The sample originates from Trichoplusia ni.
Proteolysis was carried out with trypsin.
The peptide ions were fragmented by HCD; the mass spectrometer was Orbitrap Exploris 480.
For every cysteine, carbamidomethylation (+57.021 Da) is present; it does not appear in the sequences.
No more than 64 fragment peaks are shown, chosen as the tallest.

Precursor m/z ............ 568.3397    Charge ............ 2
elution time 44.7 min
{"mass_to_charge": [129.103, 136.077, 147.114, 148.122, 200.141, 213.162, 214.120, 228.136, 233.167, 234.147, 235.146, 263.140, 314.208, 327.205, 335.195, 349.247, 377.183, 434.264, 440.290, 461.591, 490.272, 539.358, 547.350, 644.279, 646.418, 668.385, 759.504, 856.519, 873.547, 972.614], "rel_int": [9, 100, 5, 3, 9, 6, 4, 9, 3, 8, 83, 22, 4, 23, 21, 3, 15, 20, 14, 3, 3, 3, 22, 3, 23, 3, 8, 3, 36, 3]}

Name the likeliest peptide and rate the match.
YVNLVIVTSK [near certain]

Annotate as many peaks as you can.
{"136.077": "imm. Y", "235.146": "a(2)", "873.547": "y(8)", "646.418": "y(6)", "327.205": "internal VNL", "263.140": "b(2)", "547.350": "y(5)", "335.195": "y(3)", "434.264": "y(4)", "377.183": "b(3)", "440.290": "internal NLVI", "200.141": "internal NL-CO", "228.136": "internal NL", "129.103": "y(1)-H2O", "759.504": "y(7)", "234.147": "y(2)", "213.162": "internal LV", "147.114": "y(1)", "214.120": "internal VN", "314.208": "internal IVT", "972.614": "y(9)", "490.272": "b(4)", "856.519": "y(8)-NH3"}

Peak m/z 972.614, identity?
The peak at m/z 972.614 is assigned to y(9), which represents the last 9 residues (VNLVIVTSK), charge 1+.

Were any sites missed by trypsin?
No.

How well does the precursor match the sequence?
From the calculated m/z, 568.3397, an error of 0.0 ppm follows.

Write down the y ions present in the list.
y1, y2, y3, y4, y5, y6, y7, y8 and y9.